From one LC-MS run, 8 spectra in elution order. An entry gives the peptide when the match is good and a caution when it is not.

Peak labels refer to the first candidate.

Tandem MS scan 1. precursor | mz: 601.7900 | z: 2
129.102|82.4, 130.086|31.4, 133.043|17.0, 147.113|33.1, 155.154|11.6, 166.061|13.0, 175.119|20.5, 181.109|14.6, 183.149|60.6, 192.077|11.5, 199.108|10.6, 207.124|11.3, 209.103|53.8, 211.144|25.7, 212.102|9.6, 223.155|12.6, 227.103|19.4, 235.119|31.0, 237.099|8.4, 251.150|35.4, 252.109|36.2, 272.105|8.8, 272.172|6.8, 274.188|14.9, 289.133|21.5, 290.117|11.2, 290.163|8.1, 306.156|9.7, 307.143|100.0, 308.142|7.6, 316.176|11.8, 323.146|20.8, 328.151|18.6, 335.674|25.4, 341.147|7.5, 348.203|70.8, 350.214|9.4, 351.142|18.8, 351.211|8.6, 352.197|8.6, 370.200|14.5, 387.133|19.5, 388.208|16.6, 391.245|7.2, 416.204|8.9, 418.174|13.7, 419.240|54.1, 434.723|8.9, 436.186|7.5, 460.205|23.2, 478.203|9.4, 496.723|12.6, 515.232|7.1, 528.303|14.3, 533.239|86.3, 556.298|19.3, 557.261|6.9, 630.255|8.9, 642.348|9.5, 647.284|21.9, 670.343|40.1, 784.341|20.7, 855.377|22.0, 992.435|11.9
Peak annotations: y1 +K at 147.113, y2 +C[Carbamidomethyl] at 307.143, y3 +E at 436.186, y4 +P at 533.239, y5 +N at 647.284, y6 +H at 784.341, y7 +A at 855.377, y8 +H at 992.435, y8++ at 496.723, b2 +[Delta:H(2)C(2)]-IA at 211.144, b3 +H at 348.203, b4 +A at 419.240, b5 +H at 556.298, b6 +N at 670.343, b6++ at 335.674, y1-H2O at 129.102, y1-NH3 at 130.086, y2-H2O at 289.133, y2-NH3 at 290.117, y3-H2O at 418.174, y4-H2O at 515.232, y5-NH3 at 630.255, a2 at 183.149, a4 at 391.245, a5 at 528.303, a6 at 642.348, internal AH-CO at 181.109, internal PE-CO at 199.108, internal AH at 209.103, internal NP at 212.102, internal PE at 227.103, internal HN at 252.109, internal AHN at 323.146, internal NPE at 341.147, internal PEC[Carbamidomethyl] at 387.133, internal HAHN at 460.205, internal HNPE at 478.203, C(cam) immonium at 133.043
Candidates:
- [Delta:H(2)C(2)]-IAHAHNPEC[Carbamidomethyl]K 90%
Precursor mass error: -0.6 ppm
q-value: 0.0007

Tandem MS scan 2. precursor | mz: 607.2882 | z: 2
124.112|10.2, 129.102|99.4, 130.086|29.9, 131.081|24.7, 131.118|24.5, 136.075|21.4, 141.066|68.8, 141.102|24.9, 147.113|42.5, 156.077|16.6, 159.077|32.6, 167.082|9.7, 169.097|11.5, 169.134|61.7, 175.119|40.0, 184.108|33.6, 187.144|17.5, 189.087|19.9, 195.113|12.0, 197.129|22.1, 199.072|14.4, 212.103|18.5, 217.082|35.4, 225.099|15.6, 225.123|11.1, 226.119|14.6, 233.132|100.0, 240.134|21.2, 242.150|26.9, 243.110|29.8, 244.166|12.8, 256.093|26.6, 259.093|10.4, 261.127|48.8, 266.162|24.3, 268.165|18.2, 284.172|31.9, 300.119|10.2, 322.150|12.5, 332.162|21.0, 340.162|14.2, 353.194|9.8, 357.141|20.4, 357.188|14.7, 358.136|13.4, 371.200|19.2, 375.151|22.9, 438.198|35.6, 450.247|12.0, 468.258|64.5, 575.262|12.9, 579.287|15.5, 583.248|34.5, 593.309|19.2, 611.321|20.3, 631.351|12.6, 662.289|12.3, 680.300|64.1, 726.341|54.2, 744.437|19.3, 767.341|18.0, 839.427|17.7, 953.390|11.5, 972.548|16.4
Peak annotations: y1 +K at 147.113, y2 +H at 284.172, y3 +S at 371.200, y4 +P at 468.258, y5 +E[Methyl] at 611.321, y6 +D at 726.341, y7 +I at 839.427, b2 +GT at 159.077, b4 +DT at 375.151, y1-H2O at 129.102, y1-NH3 at 130.086, y2-H2O at 266.162, y3-H2O at 353.194, y4-H2O at 450.247, y5-H2O at 593.309, b2-H2O at 141.066, b3-H2O at 256.093, b4-H2O at 357.141, a2 at 131.081, internal PSH at 322.150
Candidates:
- GTDTIDE[Methyl]PSHK 90%
Precursor mass error: -0.3 ppm
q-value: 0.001

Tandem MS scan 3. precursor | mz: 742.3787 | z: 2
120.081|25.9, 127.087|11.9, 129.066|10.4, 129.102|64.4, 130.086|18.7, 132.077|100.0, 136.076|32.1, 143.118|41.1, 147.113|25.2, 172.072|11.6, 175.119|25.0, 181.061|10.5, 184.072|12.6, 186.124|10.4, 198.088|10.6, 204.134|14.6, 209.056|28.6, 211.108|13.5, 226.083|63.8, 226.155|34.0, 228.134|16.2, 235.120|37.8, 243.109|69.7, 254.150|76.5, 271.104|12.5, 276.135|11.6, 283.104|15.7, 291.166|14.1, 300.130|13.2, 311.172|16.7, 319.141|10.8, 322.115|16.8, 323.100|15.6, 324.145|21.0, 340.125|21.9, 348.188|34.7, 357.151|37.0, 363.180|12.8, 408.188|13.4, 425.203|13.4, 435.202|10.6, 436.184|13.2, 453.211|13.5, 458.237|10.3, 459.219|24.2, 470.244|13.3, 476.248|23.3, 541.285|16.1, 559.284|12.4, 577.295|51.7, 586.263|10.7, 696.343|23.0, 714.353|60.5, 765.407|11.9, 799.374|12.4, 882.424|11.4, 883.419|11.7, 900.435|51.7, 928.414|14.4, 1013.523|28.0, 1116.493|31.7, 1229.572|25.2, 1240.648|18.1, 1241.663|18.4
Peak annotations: y1 +K at 147.113, y2 +G at 204.134, y3 +S at 291.166, y4 +G at 348.188, y5 +Q at 476.248, y6 +T at 577.295, y7 +H at 714.353, y8 +W at 900.435, y9 +I at 1013.523, y12 +GGI at 1240.648, b2 +NQ at 243.109, b3 +G at 300.130, b4 +G at 357.151, y1-H2O at 129.102, y1-NH3 at 130.086, y2-H2O at 186.124, y5-H2O at 458.237, y5-NH3 at 459.219, y6-H2O at 559.284, y7-H2O at 696.343, y8-H2O at 882.424, b2-NH3 at 226.083, b3-NH3 at 283.104, b4-NH3 at 340.125, b5-NH3 at 453.211, internal GGI at 228.134, internal WH at 324.145
Candidates:
- NQGGIIWHTQGSGK picked at isotope +1 99%
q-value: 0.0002

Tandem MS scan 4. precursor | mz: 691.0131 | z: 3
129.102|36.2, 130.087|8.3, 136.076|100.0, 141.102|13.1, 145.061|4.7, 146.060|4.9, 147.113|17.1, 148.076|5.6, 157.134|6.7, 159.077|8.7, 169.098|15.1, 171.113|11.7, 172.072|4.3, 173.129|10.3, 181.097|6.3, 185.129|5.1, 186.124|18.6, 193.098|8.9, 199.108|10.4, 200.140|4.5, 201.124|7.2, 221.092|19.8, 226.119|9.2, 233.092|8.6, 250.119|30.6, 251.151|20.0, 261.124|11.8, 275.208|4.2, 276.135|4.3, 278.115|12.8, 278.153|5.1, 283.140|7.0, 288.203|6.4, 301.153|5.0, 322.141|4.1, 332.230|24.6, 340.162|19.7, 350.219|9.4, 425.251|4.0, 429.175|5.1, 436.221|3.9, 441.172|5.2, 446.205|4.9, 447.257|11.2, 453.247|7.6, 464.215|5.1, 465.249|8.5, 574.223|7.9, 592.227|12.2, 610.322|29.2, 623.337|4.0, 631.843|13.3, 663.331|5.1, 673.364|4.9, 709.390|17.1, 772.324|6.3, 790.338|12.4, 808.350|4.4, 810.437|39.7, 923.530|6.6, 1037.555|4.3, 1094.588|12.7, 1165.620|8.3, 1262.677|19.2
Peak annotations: y1 +K at 147.113, y2 +K at 275.208, y3 +G at 332.230, y4 +D at 447.257, y5 +Y at 610.322, y6 +V at 709.390, y7 +T at 810.437, y8 +I at 923.530, y9 +N at 1037.555, y10 +G at 1094.588, y11 +A at 1165.620, y12 +P at 1262.677, y12++ at 631.843, b2 +YG at 221.092, b3 +T at 322.141, b9 at 808.350, y1-H2O at 129.102, y1-NH3 at 130.087, y13-H2O++ at 673.364, b9-H2O at 790.338, a2 at 193.098, internal PA-CO at 141.102, internal GS at 145.061, internal GT at 159.077, internal PA at 169.098, internal PT-CO at 171.113, internal GN at 172.072, internal TV-CO at 173.129, internal PT-H2O at 181.097, internal GK at 186.124, internal PT at 199.108, internal TV at 201.124, internal PAG at 226.119, internal DGK at 301.153, internal PAGN at 340.162, internal PAGNI at 453.247, internal YDGK at 464.215, Y immonium at 136.076
Candidates:
- YGTGSGSPTPAGNITVYDGKK picked at isotope +1 99%
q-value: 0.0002

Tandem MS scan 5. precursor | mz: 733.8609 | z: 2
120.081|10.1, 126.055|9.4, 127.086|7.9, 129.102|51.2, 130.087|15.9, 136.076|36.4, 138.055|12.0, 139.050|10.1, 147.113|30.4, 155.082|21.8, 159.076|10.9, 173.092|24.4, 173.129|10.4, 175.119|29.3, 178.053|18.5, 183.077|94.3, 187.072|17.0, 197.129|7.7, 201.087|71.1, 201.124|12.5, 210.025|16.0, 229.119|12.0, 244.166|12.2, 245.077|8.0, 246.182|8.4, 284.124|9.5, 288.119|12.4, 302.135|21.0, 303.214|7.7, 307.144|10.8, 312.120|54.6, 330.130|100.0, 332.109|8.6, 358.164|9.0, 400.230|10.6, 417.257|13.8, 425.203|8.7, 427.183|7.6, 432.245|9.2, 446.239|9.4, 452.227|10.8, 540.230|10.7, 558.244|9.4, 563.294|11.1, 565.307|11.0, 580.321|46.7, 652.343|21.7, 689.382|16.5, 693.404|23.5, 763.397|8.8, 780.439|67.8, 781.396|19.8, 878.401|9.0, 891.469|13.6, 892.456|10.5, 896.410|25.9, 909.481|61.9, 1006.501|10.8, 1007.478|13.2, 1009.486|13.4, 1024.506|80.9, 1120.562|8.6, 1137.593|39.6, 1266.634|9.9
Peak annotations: y1 +K at 147.113, y2 +R at 303.214, y3 +N at 417.257, y4 +Y at 580.321, y5 +I at 693.404, y6 +S at 780.439, y7 +E at 909.481, y8 +D at 1024.506, y9 +L at 1137.593, y10 +E at 1266.634, b2 +[Acetyl]-TG at 201.087, b3 +E at 330.130, b5 +LD at 558.244, y1-H2O at 129.102, y1-NH3 at 130.087, y3-NH3 at 400.230, y4-NH3 at 563.294, y7-H2O at 891.469, y7-NH3 at 892.456, y7-H2O++ at 446.239, y8-H2O at 1006.501, y8-NH3 at 1007.478, y9-NH3 at 1120.562, b2-H2O at 183.077, b3-H2O at 312.120, b4-H2O at 425.203, b5-H2O at 540.230, a2 at 173.092, a3 at 302.135, internal GE-CO at 159.076, internal SI-CO at 173.129, internal GE at 187.072, internal SI at 201.124, internal LD at 229.119, internal DE at 245.077, internal DES at 332.109, Y immonium at 136.076
Candidates:
- [Acetyl]-TGELDESIYNRK 85%
Precursor mass error: +1.6 ppm
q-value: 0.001

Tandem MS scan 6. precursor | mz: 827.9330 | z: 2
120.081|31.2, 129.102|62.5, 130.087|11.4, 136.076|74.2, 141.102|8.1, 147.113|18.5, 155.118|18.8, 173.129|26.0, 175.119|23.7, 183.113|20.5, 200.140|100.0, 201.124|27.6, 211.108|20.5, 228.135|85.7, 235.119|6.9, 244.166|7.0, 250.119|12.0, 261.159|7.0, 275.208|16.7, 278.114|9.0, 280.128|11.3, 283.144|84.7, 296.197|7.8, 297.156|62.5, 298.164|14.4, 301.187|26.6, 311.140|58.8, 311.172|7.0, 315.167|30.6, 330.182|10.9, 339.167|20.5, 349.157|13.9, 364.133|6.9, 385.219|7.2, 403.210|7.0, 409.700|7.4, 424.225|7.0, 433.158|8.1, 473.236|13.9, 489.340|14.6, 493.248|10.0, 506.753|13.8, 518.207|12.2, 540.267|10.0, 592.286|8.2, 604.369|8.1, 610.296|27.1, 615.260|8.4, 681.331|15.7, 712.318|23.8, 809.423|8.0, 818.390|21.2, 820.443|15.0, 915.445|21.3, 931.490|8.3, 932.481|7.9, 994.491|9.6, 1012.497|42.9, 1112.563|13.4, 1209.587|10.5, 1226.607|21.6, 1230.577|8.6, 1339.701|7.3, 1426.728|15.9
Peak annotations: y1 +K at 147.113, y2 +K at 275.208, y4 +TL at 489.340, y5 +D at 604.369, y7 +SE at 820.443, b2 +NL at 228.135, b3 +S at 315.167, y1-H2O at 129.102, y1-NH3 at 130.087, b2-NH3 at 211.108, b3-H2O at 297.156, a2 at 200.140, internal SEDT at 433.158, Y immonium at 136.076
Candidates:
- NLSINYQ[Deamidated]SEDTLKK picked at isotope +1 40%
- NLSINYQSEDTLKK picked at isotope +2 40%
- NLSIN[Deamidated]YQSEDTLKK picked at isotope +1 10%
A deamidated peptide is hard to tell from a heavier isotope of the unmodified one.

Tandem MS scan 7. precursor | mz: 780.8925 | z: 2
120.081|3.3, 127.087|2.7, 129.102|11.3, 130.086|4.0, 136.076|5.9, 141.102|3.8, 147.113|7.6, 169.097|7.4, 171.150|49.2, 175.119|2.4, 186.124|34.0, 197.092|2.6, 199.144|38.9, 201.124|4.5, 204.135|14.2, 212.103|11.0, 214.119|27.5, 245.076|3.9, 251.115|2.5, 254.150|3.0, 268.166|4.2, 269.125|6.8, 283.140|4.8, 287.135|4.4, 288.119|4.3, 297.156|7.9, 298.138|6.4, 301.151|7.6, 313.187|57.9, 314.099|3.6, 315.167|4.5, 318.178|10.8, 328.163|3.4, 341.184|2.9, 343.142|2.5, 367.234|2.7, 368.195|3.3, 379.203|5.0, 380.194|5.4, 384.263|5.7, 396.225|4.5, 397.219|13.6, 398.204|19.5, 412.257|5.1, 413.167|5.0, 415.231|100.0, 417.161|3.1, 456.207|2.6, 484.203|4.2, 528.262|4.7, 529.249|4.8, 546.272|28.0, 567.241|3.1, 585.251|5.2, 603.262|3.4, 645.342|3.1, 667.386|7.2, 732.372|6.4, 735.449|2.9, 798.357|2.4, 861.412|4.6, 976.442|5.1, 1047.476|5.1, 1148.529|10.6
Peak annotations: y1 +K at 147.113, y2 +G at 204.135, y3 +N at 318.178, y4 +P at 415.231, y5 +M at 546.272, y6 +V at 645.342, y7 +S at 732.372, y8 +E at 861.412, y9 +D at 976.442, y10 +A at 1047.476, y11 +T at 1148.529, b2 +VV at 199.144, b3 +N at 313.187, b4 +V at 412.257, y1-H2O at 129.102, y1-NH3 at 130.086, y2-H2O at 186.124, y3-NH3 at 301.151, y4-H2O at 397.219, y4-NH3 at 398.204, y5-NH3 at 529.249, a2 at 171.150, a4 at 384.263, internal VT at 201.124, internal PN at 212.103, internal VN at 214.119, internal DE at 245.076, internal PNG at 269.125, internal TAD at 288.119, internal NVT-H2O at 297.156, internal NVT at 315.167, internal MPN at 343.142, internal TADE at 417.161
Candidates:
- VVNVTADESVMPNGK picked at isotope +1 99%
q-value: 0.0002

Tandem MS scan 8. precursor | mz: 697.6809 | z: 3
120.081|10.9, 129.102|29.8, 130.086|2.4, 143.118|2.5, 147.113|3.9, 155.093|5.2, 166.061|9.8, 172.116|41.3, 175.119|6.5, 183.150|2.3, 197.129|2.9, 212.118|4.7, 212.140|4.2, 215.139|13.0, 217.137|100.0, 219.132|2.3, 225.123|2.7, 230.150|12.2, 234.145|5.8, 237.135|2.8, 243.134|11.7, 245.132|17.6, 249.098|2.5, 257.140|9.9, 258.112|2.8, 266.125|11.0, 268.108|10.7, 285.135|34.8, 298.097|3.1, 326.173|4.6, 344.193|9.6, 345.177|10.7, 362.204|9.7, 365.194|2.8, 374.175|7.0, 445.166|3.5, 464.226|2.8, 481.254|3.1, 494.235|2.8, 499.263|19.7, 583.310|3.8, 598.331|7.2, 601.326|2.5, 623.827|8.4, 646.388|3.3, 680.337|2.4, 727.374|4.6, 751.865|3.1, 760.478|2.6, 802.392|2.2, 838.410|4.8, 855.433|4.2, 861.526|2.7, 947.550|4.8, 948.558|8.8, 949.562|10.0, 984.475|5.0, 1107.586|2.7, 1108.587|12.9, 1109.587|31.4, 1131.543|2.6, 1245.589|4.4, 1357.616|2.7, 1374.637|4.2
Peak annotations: y1 +K at 147.113, y2 +S at 234.145, y3 +Q at 362.204, y4 +H at 499.263, y5 +V at 598.331, y6 +E at 727.374, y7 +Q at 855.433, y8 +E at 984.475, y9 +F at 1131.543, y10 +N at 1245.589, y11 +E at 1374.637, y12++ +K at 751.865, y13++ +T at 802.392, b2 +MI at 245.132, b3 +E at 374.175, y1-H2O at 129.102, y1-NH3 at 130.086, y3-H2O at 344.193, y3-NH3 at 345.177, y4-H2O at 481.254, y7-NH3 at 838.410, a2 at 217.137, internal LT-H2O at 197.129, internal TK-H2O at 212.140, internal LT at 215.139, internal IE-H2O at 225.123, internal TK at 230.150, internal VH at 237.135, internal IE at 243.134, internal HQ at 266.125, internal VHQ at 365.194, internal QEVH at 494.235, F immonium at 120.081
Candidates:
- MIELTKENFEQEVHQSK picked at isotope +1 99%
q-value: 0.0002

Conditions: The analysed material came from Treponema denticola ATCC 35405. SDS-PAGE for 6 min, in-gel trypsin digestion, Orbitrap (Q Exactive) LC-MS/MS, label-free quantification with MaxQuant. Experimental condition: strain: ATCC 35405. Digested with trypsin. Fragmentation was carried out by HCD, with Q Exactive as the instrument.